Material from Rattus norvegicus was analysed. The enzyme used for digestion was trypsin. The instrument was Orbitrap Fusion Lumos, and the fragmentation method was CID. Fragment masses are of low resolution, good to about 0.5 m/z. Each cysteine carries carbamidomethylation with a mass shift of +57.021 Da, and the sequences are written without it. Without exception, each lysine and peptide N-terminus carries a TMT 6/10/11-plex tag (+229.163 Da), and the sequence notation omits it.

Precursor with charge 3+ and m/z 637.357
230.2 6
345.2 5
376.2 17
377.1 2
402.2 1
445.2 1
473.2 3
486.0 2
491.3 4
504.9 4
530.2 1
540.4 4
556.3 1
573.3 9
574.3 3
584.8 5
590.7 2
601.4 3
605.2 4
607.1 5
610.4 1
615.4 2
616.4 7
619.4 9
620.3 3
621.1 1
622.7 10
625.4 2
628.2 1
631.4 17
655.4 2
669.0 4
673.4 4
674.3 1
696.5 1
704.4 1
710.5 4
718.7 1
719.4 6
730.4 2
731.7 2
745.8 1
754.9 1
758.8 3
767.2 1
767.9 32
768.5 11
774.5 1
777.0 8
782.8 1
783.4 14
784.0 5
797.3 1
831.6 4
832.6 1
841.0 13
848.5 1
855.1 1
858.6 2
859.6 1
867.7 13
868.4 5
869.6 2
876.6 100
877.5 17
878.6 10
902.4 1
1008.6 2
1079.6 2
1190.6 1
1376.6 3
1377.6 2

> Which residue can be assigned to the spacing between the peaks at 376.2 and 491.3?
It works out to 115.1, which fits aspartate (D) (residue mass 115.0).

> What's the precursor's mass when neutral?
1909.049 Da = 3 × (m/z − 1.00728).

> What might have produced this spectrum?
DGATVGTACKDK, almost certain, 99%

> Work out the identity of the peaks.
b(1) at 345.2, y(1) at 376.2, y(1)+i at 377.1, y(2) at 491.3, y(4)(2+) at 504.9, y(5)(2+) at 540.4, y(7)(2+) at 619.4, p-H2O(3+) at 631.4, y(8)(2+) at 669.0, b(5) at 673.4, b(5)+i at 674.3, y(9)(2+) at 719.4, b(6) at 730.4, b(11)(2+) at 767.9, y(11)(2+) at 783.4, y(5) at 1079.6

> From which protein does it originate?
Coronin-7 (Coro7, O35828), residues 179 to 190 (shared; other genes: 1).

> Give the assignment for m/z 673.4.
Ion: b(5). m/z: 673.4. Corresponds to the first 5 residues (DGATV), charge 1+.

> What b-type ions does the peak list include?
b1, b5, b6 and b11.

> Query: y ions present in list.
y1, y2, y4, y5, y7, y8, y9 and y11.